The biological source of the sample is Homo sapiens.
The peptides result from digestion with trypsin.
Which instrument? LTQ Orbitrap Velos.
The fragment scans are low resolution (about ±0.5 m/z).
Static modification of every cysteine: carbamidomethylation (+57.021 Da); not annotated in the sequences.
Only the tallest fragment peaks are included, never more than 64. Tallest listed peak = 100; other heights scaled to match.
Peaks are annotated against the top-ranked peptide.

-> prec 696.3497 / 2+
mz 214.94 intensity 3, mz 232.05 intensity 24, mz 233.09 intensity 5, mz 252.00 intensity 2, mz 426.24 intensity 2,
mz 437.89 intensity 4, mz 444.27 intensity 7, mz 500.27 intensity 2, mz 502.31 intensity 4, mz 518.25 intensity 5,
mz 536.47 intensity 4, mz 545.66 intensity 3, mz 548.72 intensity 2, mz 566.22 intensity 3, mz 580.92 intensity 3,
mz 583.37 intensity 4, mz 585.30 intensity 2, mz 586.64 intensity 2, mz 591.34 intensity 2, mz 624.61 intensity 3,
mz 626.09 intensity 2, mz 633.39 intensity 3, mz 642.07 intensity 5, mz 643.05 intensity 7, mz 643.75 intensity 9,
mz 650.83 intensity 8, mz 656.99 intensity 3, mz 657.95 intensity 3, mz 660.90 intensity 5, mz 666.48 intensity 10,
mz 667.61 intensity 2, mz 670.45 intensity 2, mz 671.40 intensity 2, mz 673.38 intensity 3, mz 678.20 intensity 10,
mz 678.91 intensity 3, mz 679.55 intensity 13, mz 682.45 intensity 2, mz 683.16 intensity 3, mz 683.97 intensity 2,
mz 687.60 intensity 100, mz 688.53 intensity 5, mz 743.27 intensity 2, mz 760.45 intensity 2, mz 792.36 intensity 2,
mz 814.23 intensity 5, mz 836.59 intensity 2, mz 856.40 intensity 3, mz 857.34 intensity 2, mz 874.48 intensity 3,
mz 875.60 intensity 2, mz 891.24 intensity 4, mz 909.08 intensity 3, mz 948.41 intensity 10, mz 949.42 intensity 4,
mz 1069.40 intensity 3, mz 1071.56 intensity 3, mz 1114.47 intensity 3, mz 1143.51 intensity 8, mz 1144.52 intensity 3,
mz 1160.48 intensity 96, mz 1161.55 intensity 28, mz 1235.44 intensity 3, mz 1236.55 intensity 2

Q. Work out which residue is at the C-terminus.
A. R (arginine).

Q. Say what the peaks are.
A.
| m/z | ion |
|---|---|
| 687.60 | p-H2O(2+) |
| 1160.48 | b9 |
| 1161.55 | b9 iso1 |
| 232.05 | y2 |
| 948.41 | b7 |
| 1143.51 | b9-NH3 |
| 444.27 | y4 |
| 518.25 | b4 |
| 502.31 | y8(2+) |
| 949.42 | b7 iso1 |
| 1144.52 | b9-NH3 iso1 |
| 856.40 | y7-H2O |
| 566.22 | y9(2+) |
| 874.48 | y7 |
| 1114.47 | y9-NH3 |
| 875.60 | y7 iso1 |
| 792.36 | b6 |
| 500.27 | b4-H2O |
| 743.27 | y6-NH3 |

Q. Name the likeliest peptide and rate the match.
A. FLKENCRPDGR [confident]

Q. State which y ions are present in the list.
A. y2, y4, y7, y8 and y9.

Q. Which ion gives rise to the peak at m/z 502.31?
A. For m/z 502.31, the assignment is y8(2+): the last 8 residues (ENCRPDGR), charge 2+.